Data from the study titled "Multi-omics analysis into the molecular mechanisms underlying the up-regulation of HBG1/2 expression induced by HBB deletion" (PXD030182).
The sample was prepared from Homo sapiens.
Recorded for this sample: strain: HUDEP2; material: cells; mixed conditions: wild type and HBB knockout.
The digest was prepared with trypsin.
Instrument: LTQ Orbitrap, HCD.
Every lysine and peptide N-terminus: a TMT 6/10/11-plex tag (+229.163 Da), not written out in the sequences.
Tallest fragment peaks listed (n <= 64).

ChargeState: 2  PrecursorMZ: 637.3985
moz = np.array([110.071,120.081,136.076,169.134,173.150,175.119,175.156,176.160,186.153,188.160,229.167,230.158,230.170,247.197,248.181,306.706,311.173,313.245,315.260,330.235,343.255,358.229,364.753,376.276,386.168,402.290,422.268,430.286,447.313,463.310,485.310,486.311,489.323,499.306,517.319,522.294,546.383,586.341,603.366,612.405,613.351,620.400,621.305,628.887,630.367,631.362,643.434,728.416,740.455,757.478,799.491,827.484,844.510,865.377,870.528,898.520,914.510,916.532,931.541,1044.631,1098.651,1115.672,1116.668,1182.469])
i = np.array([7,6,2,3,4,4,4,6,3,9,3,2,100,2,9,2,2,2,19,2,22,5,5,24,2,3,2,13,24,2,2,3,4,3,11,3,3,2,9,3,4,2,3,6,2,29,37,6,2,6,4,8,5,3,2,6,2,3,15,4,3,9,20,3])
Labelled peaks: cleaved tag 230.170, internal-NPV 311.173, a1 315.260, b1 343.255, y1 376.276, internal-SSNP 386.168, a2 402.290, b2 430.286, y2 447.313, a3 489.323, b3-18 499.306, b3 517.319, y3 546.383, a4 603.366, b4-18 613.351, prec-17^2+ 628.887, b4 631.362, y4 643.434, b5 728.416, y5-17 740.455, y5 757.478, a6 799.491, b6 827.484, y6 844.510, a7 870.528, b7 898.520, y7-17 914.510, y7 931.541
Matches: {"ISSNPVAK": 0.99}
Modifications: only the fixed ones
Chemical formula: C51[13C]8H102N12[15N]2O16
Monoisotopic mass: 1272.7807 Da
Explained intensity: 71%
Bonds covered: 7 of 7
From protein: E3 ubiquitin-protein ligase RNF213 (RNF213, Q63HN8)
Organism: Homo sapiens
Neutral mass: 1272.782 Da
Residues whose order the peaks leave open: none